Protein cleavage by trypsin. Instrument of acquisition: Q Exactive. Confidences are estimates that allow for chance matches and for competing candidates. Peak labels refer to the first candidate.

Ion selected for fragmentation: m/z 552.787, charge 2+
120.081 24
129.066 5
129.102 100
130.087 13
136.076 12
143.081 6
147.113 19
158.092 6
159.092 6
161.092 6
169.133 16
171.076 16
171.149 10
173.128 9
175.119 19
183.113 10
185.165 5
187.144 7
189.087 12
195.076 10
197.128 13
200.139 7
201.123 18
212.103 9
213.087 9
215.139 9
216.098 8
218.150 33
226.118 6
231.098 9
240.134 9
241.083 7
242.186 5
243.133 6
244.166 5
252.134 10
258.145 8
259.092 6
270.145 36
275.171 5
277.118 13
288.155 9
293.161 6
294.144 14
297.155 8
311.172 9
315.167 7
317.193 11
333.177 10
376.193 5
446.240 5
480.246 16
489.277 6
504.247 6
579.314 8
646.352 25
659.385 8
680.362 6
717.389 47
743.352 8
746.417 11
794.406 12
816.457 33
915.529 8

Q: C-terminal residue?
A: Lysine (K)

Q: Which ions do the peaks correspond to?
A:
120.081,immonium F
129.102,y1-H2O
130.087,y1-NH3
147.113,y1
195.076,b2-NH3
200.139,y2-H2O
201.123,y2-NH3
212.103,b2
218.150,y2
293.161,b3-H2O
294.144,b3-NH3
311.172,b3
315.167,y3-H2O
333.177,y3
480.246,y4
579.314,y5
680.362,y6
794.406,y7

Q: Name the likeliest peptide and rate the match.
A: NPVNTVFDAK - high, 99%

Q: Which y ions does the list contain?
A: y1, y2, y3, y4, y5, y6 and y7.